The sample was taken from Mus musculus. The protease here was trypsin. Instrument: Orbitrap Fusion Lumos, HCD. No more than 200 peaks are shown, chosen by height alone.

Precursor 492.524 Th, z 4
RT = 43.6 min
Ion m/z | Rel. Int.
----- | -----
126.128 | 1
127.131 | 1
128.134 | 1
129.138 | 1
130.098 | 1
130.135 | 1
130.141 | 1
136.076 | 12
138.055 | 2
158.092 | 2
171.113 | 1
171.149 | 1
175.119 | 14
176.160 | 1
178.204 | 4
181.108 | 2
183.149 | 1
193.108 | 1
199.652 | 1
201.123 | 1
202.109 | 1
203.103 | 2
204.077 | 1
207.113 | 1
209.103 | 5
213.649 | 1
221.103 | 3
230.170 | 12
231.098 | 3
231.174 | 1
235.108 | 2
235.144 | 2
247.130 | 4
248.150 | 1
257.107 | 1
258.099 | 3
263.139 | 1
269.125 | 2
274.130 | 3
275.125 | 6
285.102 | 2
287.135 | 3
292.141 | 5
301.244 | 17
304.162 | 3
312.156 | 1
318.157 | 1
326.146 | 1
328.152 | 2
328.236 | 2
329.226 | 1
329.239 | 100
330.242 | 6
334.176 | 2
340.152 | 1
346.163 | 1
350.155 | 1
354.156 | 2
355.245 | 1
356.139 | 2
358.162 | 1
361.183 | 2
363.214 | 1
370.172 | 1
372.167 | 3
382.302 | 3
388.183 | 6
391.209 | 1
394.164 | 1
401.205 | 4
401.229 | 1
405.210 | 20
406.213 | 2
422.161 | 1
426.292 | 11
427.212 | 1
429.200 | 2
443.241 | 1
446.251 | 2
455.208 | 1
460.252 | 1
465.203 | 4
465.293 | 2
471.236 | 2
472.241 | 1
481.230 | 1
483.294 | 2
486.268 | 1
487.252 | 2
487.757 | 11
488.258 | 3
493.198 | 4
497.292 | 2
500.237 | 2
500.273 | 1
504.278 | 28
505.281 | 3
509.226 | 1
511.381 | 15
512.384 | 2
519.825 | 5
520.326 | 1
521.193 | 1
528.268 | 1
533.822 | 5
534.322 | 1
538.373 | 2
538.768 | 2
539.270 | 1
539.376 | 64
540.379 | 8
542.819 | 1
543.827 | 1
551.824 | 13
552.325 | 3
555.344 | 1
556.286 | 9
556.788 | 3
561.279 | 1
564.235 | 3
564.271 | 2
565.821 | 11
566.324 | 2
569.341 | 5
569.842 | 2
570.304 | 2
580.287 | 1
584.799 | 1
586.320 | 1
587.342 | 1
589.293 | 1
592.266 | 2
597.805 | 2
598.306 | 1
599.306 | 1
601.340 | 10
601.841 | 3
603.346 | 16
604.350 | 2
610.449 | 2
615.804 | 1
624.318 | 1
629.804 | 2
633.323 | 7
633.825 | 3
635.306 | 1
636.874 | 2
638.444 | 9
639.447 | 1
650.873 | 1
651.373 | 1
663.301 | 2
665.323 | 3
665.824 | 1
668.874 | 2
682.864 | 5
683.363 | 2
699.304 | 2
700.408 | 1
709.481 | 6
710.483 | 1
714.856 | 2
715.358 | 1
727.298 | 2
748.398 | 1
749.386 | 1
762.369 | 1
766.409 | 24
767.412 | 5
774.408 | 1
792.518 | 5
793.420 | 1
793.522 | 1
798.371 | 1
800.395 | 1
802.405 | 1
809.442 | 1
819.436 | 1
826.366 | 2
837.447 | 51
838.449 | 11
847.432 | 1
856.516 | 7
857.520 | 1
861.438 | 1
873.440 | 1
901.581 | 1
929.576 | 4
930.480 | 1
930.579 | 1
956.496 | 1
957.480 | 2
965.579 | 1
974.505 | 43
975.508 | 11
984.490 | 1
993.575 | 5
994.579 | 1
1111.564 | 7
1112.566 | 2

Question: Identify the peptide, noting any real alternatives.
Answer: (+229.16)-VPLVAM(+15.99)HHAYVVTER (prob. 99%)

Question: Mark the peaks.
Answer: 329.239 -> b1 | 539.376 -> b3 | 837.447 -> y7 | 974.505 -> y8 | 504.278 -> y4 | 766.409 -> y6 | 405.210 -> y3 | 301.244 -> a1 | 603.346 -> y5 | 511.381 -> a3 | 175.119 -> y1 | 230.170 -> tag ion | 136.076 -> immonium Y | 975.508 -> y8 isotope | 426.292 -> b2 | 565.821 -> b8++ | 487.757 -> y8++ | 838.449 -> y7 isotope | 601.340 -> b9++ | 638.444 -> b4 | 556.286 -> y9++ | 540.379 -> b3 isotope | 633.323 -> y11-CH4SO++ | 856.516 -> b6 | 1111.564 -> y9 | 709.481 -> b5 | 275.125 -> int(HH) | 330.242 -> b1 isotope | 388.183 -> y3-NH3 | 792.518 -> b6-CH4SO | 209.103 -> int(HA) | 767.412 -> y6 isotope | 993.575 -> b7 | 247.130 -> int(HH-CO) | 929.576 -> b7-CH4SO | 493.198 -> int(AM(+15.99)HH) | 601.841 -> b9++ isotope | 304.162 -> y2 | 231.098 -> int(TE) | 665.323 -> y11++ | 372.167 -> int(HAY) | 488.258 -> y8++ isotope | 556.788 -> y9++ isotope | 505.281 -> y4 isotope | 287.135 -> y2-NH3 | 633.825 -> y11-CH4SO++ isotope | 356.139 -> int(AM(+15.99)H) | 158.092 -> y1-NH3 | 957.480 -> y8-NH3 | 597.805 -> y10-CH4SO++ | 497.292 -> b7++ | 566.324 -> b8++ isotope | 334.176 -> int(AYV) | 471.236 -> int(HAYV) | 714.856 -> y12++ | 181.108 -> int(HA-CO) | 235.108 -> int(AY) | 203.103 -> int(TE-CO) | 610.449 -> a4 | 1112.566 -> y9 isotope | 604.350 -> y5 isotope | 285.102 -> int(M(+15.99)H) | 629.804 -> y10++ | 512.384 -> a3 isotope | 487.252 -> y4-NH3 | 406.213 -> y3 isotope | 235.144 -> int(YV-CO) | 130.135 -> tag reporter | 346.163 -> int(HHA) | 486.268 -> y4-H2O | 710.483 -> b5 isotope | 472.241 -> int(HAYV) isotope | 956.496 -> y8-H2O | 819.436 -> y7-H2O | 207.113 -> int(AY-CO) | 598.306 -> y10-CH4SO++ isotope | 422.161 -> int(M(+15.99)HH) | 715.358 -> y12++ isotope | 994.579 -> b7 isotope | 857.520 -> b6 isotope | 665.824 -> y11++ isotope | 639.447 -> b4 isotope | 930.579 -> b7-CH4SO isotope | 257.107 -> int(M(+15.99)H-CO) | 171.113 -> int(VA) | 455.208 -> int(VAM(+15.99)H) | 127.131 -> tag reporter | 129.138 -> tag reporter | 263.139 -> int(YV) | 793.522 -> b6-CH4SO isotope | 201.123 -> int(VT) | 128.134 -> tag reporter | 749.386 -> y6-NH3 | 401.229 -> b9+++ | 748.398 -> y6-H2O | 231.174 -> tag ion isotope | 965.579 -> a7 | 126.128 -> tag reporter | 130.141 -> tag reporter | 586.320 -> y5-NH3 | 509.226 -> int(HHAY)

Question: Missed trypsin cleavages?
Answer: No.